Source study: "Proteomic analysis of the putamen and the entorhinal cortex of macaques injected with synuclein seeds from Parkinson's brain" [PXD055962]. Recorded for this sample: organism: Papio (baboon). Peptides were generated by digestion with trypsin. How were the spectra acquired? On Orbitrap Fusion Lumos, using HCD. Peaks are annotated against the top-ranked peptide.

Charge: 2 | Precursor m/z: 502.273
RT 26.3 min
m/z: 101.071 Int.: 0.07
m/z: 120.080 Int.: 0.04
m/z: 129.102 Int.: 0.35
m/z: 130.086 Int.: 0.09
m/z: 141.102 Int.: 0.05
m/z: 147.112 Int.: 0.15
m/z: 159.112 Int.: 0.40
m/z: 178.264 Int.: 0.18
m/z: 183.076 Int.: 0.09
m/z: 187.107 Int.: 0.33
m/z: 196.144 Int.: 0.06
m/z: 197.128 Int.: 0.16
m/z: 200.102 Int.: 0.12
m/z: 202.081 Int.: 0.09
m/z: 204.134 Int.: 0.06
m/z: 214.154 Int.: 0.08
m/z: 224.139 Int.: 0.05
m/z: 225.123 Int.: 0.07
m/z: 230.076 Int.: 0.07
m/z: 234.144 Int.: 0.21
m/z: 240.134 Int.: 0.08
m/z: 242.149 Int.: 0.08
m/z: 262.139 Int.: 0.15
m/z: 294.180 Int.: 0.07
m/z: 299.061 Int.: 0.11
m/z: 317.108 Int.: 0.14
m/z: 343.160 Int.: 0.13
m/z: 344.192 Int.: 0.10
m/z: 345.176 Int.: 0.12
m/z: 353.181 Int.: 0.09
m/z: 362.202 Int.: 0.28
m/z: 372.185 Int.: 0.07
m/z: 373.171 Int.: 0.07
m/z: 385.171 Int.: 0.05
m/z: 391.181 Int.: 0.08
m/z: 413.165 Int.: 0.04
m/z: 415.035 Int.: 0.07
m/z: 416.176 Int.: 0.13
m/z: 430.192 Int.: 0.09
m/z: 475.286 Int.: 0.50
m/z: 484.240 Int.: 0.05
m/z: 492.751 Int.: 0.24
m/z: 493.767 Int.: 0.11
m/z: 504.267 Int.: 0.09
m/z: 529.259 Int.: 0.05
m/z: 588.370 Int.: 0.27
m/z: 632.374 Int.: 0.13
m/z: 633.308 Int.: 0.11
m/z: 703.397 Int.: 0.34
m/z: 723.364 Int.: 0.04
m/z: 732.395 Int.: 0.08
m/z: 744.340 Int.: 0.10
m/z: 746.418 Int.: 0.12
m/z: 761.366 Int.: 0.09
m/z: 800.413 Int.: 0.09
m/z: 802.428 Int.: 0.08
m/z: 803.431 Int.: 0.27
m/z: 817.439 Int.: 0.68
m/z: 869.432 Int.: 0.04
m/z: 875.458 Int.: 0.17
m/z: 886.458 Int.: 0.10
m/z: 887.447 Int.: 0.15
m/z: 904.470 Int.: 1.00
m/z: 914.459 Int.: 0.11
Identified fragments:
m/z 101.07: imm(Q)
m/z 129.10: y_1-H2O
m/z 130.09: y_1-NH3
m/z 147.11: y_1
m/z 159.11: a_2
m/z 187.11: b_2
m/z 202.08: SN internal
m/z 214.15: IQ-CO internal
m/z 230.08: ND internal
m/z 234.14: y_2
m/z 242.15: IQ internal
m/z 317.11: SND internal
m/z 343.16: NDI internal
m/z 344.19: y_3-H2O
m/z 345.18: y_3-NH3
m/z 362.20: y_3
m/z 416.18: b_4
m/z 430.19: SNDI internal
m/z 475.29: y_4
m/z 529.26: b_5
m/z 588.37: y_5
m/z 703.40: y_6
m/z 800.41: y_7-NH3
m/z 817.44: y_7
m/z 886.46: y_8-H2O
m/z 887.45: y_8-NH3
m/z 904.47: y_8
First choice: VSNDIIQSK
Confidence: 99%
Modified residues: none; Monoisotopic mass: 1002.5346 Da; Matched intensity: 63%; Bond coverage: 8 of 8; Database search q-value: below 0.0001; Protein match: Neural cell adhesion molecule 2 (NCAM2, A0A096NAB5); Position in protein: 823-831; Precursor neutral mass: 1002.531 Da